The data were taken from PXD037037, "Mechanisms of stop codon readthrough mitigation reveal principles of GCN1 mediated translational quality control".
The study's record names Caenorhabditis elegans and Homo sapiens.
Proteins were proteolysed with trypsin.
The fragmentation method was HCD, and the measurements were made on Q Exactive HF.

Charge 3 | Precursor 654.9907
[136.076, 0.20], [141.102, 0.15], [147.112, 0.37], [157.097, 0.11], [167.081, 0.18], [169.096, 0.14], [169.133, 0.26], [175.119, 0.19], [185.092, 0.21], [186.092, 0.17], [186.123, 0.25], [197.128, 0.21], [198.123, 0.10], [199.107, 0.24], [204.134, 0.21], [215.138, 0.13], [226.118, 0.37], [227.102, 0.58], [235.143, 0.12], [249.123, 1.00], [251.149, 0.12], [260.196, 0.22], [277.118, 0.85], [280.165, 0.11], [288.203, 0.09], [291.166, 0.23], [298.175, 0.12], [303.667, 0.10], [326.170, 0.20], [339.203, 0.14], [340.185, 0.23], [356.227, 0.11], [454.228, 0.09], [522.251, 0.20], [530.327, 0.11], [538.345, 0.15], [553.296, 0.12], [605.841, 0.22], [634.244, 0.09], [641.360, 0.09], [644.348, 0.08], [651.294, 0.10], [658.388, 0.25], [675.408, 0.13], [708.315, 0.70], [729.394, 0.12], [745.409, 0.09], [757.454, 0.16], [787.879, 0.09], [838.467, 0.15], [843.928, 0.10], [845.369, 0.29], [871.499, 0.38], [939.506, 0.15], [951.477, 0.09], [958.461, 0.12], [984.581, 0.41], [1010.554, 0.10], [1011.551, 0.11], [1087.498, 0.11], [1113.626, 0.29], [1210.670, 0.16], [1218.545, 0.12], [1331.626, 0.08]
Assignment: FELGK(cam)LMELHGEGSSSGK
Confidence: 70%
Precursor neutral mass: 1961.950 Da
Peak assignments:
mz,ion
147.112,y1
186.123,y2-H2O
204.134,y2
249.123,a2
277.118,b2
291.166,y3
356.227,internal LGK(cam)
522.251,y6
651.294,y7
708.315,y8
843.928,y16^2+
845.369,y9
958.461,y10
1087.498,y11
1218.545,y12
1331.626,y13